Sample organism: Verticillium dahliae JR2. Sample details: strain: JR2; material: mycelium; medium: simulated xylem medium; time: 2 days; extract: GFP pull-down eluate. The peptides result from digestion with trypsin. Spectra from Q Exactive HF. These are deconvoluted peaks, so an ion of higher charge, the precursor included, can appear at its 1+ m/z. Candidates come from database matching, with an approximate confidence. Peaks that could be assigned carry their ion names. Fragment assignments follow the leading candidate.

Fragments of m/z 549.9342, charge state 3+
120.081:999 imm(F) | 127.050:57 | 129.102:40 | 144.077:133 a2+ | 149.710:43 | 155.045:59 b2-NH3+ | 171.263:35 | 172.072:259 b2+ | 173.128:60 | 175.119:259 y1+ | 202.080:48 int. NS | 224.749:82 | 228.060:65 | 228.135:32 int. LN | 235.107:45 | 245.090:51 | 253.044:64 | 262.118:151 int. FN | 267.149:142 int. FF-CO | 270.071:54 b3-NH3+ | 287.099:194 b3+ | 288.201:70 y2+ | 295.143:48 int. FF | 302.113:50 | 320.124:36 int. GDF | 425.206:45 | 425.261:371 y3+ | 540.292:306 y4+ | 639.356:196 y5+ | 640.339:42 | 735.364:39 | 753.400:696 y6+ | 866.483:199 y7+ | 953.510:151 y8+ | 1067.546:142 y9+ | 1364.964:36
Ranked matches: {"NGDFFNSLNVDHIR": "99%"}
Molecular formula: C72H106N22O23 | Calculated mass: 1646.7801 Da | Intensity explained: 86% | Neutral mass: 1646.781 Da | Stretches of unproven order: N1-G2